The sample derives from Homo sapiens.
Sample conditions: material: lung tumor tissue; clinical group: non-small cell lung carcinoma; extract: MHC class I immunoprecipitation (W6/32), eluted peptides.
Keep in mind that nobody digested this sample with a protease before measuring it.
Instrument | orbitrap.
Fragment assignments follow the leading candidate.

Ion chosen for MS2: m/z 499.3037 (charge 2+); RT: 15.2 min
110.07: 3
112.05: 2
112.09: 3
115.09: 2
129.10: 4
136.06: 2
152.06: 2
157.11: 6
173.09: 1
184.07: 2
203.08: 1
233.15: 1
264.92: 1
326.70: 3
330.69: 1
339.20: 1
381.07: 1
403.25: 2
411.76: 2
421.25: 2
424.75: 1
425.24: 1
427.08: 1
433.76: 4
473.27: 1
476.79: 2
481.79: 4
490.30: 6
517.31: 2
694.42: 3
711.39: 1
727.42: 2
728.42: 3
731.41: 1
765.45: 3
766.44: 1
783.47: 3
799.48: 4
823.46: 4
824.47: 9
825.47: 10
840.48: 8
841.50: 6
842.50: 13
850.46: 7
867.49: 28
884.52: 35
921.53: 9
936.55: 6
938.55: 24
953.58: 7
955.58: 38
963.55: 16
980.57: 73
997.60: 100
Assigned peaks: 112.09 = immonium R-NH3; 233.15 = y2; 339.20 = b6-NH3^2; 421.25 = y8^2; 424.75 = b8-H2O^2; 425.24 = b8-NH3^2; 433.76 = b8^2; 490.30 = precursor-H2O^2; 517.31 = y5; 694.42 = b6; 727.42 = y7-NH3; 765.45 = b7; 824.47 = y8-NH3; 841.50 = y8; 997.60 = precursor
Candidate sequences:
1. RPARGRATL (prob. 90%)
Modifications: none
Calculated monoisotopic mass: 996.5941 Da
Cleavages seen: 5 of 8
Protein: Death effector domain-containing protein (DEDD, O75618)
Species: Homo sapiens
Observed mass: 996.593 Da
Stretches of unproven order: P2-R4, G5-R6